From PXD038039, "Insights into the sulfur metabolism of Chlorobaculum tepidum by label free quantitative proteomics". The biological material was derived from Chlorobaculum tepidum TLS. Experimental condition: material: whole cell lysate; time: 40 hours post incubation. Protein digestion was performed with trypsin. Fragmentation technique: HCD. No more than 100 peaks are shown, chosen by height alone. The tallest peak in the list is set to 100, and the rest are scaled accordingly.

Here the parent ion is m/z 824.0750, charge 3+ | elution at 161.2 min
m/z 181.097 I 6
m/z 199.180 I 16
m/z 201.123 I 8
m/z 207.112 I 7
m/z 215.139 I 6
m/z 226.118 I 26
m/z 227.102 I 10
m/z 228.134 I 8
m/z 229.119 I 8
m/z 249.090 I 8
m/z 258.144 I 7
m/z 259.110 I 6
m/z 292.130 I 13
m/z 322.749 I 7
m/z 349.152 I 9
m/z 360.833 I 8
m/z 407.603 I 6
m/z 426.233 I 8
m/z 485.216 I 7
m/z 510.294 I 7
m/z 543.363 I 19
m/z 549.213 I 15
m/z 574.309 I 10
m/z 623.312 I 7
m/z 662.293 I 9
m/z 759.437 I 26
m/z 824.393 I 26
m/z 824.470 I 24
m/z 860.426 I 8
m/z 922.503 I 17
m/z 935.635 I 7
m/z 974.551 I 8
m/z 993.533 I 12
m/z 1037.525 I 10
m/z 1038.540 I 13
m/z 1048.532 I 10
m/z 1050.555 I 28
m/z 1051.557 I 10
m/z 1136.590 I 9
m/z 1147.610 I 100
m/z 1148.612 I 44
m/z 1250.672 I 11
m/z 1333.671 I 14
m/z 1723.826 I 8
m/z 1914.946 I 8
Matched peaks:
ion	m/z
y11	1147.610
y11 isotope	1148.612
y10	1050.555
internal PGA	226.118
y7	759.437
y5	543.363
y8	922.503
b4	549.213
y13	1333.671
internal YQ	292.130
y9	993.533
internal EP	227.102
y11(2+)	574.309
y10 isotope	1051.557
b5	662.293
internal YQG	349.152
b2	249.090
b4-CH4SO	485.216
Candidate sequences:
- M[Oxidation]TNWLIAYQGEPGAYSEIAALR	probable
Modifications: oxidation on M1; Calculated mass: 2469.1998 Da; Precursor error: +1.3 ppm; Intensity explained: 60%; Bond coverage: 10 of 21; Protein match: Prephenate dehydratase (pheA, Q8KBW6); Protein positions: 1-22; Organism: Chlorobaculum tepidum; Measured neutral mass: 2469.203 Da